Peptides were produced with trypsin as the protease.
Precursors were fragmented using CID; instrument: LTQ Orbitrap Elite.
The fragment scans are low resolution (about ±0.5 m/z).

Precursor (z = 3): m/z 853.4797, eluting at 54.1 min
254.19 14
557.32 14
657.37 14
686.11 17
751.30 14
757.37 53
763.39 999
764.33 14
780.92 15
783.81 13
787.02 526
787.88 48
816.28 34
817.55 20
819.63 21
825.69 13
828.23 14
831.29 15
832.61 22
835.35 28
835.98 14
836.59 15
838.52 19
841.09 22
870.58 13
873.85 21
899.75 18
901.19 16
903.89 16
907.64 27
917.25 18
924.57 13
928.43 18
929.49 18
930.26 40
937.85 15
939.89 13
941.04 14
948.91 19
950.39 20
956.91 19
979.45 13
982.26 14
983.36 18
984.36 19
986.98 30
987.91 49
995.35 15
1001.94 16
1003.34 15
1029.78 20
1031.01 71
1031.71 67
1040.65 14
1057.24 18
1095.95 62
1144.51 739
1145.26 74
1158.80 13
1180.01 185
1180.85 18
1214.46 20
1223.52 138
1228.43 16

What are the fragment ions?
816.28  y14++
873.85  y15++
930.26  y16++
987.91  y17++
1031.01  y18++
1095.95  y19++
1144.51  y20++
763.39  y20+++
1180.01  y21++
787.02  y21+++
1223.52  y22++

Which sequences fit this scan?
ISAPESDLDIFVIKTNEELLIAK
Assignment confidence: almost certain

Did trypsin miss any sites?
1 (after K14).

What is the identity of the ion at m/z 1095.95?
The peak at m/z 1095.95 is y19++: the last 19 residues (ESDLDIFVIKTNEELLIAK), charge 2+.